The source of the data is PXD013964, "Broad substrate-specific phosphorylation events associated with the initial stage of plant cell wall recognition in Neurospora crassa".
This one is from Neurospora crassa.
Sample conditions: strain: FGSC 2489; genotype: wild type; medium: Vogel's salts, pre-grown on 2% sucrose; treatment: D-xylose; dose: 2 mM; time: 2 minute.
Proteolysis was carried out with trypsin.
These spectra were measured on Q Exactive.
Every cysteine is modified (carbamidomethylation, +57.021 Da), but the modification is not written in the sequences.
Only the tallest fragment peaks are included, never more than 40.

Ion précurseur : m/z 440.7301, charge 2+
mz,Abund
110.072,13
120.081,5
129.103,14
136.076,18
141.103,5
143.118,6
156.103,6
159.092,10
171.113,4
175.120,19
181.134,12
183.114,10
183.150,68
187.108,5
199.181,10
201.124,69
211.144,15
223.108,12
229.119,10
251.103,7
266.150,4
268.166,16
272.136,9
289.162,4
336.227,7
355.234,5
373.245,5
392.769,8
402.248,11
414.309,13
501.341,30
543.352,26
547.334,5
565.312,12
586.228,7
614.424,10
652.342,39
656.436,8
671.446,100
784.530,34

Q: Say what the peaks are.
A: 175.120 [y1+], 289.162 [y2+], 402.248 [y3+], 565.312 [y4+], 652.342 [y5+], 229.119 [b2+], 272.136 [y2-NH3+], 201.124 [a2+], 136.076 [imm(Y)]

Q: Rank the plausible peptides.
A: DLSYLNR (99%)

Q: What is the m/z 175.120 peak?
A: m/z 175.120 corresponds to y1+, i.e. the last residue (R), charge 1+.